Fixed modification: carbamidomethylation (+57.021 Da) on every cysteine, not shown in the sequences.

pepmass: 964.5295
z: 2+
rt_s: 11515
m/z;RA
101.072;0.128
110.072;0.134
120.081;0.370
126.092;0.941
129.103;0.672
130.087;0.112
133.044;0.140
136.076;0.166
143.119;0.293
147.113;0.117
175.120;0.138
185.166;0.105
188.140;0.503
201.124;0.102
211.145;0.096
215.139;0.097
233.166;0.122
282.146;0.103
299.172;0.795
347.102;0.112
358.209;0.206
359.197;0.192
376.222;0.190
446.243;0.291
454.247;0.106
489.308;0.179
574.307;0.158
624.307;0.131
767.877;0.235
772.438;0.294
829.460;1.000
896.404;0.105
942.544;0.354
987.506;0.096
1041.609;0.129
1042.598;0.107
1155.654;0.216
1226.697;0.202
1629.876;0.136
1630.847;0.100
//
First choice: [Acetyl]-KQFGAQANVIGPWIQTK - 90%; else K[Acetyl]QFGAQANVIGPWIQTK - 10%
The site of the modification is ambiguous.
PTMs: acetylation on the N-terminus | Calculated mass: 1927.0316 Da | Error: +6.7 ppm | Explained intensity: 65% | Protein: Alpha-actinin-1 (ACTN1, P12814) | Residues: 633-649 | Observed mass: 1927.044 Da | Order not fixed by the main ion series: K1-Q2, G4-A5, P12-W13, Q15-T16
Peak identities (top candidate):
m/z 101.072: imm. Q
m/z 120.081: imm. F
m/z 129.103: y1-H2O
m/z 130.087: y1-NH3
m/z 143.119: a1
m/z 147.113: y1
m/z 282.146: b2-NH3
m/z 299.172: b2
m/z 358.209: y3-H2O
m/z 359.197: y3-NH3
m/z 376.222: y3
m/z 446.243: b3
m/z 454.247: internal IGPW
m/z 489.308: y4
m/z 574.307: b5
m/z 772.438: y6
m/z 829.460: y7
m/z 942.544: y8
m/z 1041.609: y9
m/z 1155.654: y10
m/z 1226.697: y11
m/z 1629.876: y15

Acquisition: Taxon: Homo sapiens. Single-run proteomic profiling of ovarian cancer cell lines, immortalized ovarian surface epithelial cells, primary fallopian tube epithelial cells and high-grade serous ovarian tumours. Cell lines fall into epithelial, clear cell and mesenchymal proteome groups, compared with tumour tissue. Recorded for this sample: material: cell line; strain: IOSE397. Proteolysis was carried out with trypsin. Fragmented by HCD.